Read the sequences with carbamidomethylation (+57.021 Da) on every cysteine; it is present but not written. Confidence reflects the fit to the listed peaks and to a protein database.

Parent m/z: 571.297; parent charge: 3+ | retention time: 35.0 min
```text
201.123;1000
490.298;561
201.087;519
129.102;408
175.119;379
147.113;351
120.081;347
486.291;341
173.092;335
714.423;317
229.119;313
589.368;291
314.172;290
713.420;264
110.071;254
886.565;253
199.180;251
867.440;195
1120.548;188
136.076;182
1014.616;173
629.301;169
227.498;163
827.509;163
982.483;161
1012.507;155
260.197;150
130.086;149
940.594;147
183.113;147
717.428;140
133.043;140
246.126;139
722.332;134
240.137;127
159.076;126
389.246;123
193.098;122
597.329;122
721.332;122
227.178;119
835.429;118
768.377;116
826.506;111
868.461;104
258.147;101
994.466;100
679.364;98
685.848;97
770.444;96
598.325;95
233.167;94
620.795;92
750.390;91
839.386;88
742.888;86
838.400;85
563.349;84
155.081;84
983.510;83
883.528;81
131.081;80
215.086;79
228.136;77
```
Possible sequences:
1. DLLLHDQCQVTTLR: near certain
Modified residues: only the fixed ones
Elemental formula: C72H122N22O24S
Calculated mass: 1710.8723 Da
Intensity explained: 32%
Protein's organism: Bos taurus
Fragment annotation:
```text
201.123;1000 "a2"
490.298;561 "y4"
201.087;519 "?"
129.102;408 "?"
175.119;379 "y1"
147.113;351 "?"
120.081;347 "?"
486.291;341 "?"
173.092;335 "?"
714.423;317 "?"
229.119;313 "b2"
589.368;291 "y5"
314.172;290 "?"
713.420;264 "?"
110.071;254 "immonium H"
886.565;253 "?"
199.180;251 "?"
867.440;195 "?"
1120.548;188 "y9"
136.076;182 "?"
1014.616;173 "?"
629.301;169 "y10^2"
227.498;163 "?"
827.509;163 "?"
982.483;161 "?"
1012.507;155 "?"
260.197;150 "?"
130.086;149 "?"
940.594;147 "?"
183.113;147 "?"
717.428;140 "y6"
133.043;140 "immonium C(cam)"
246.126;139 "?"
722.332;134 "?"
240.137;127 "?"
159.076;126 "?"
389.246;123 "y3"
193.098;122 "?"
597.329;122 "?"
721.332;122 "?"
227.178;119 "?"
835.429;118 "b7"
768.377;116 "?"
826.506;111 "?"
868.461;104 "?"
258.147;101 "?"
994.466;100 "?"
679.364;98 "?"
685.848;97 "y11^2"
770.444;96 "?"
598.325;95 "?"
233.167;94 "?"
620.795;92 "y10-NH3^2"
750.390;91 "?"
839.386;88 "?"
742.888;86 "?"
838.400;85 "?"
563.349;84 "?"
155.081;84 "?"
983.510;83 "?"
883.528;81 "?"
131.081;80 "?"
215.086;79 "?"
228.136;77 "?"
```
Apparently also in the isolation window: AELIVQPELK (2+), giving 147.113 is y1 | 201.087 is b2 | 260.197 is y2 | 314.172 is b3 | 486.291 is y4 | 713.420 is y6 | 826.506 is y7

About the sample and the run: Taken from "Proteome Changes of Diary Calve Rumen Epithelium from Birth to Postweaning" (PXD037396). The sample material stems from Bos taurus. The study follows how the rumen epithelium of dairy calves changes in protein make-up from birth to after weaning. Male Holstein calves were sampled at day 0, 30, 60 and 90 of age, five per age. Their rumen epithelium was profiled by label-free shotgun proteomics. Sample conditions: strain: Holstein; material: rumen epithelium. Cleaved with trypsin. Measured on Q Exactive HF (HCD).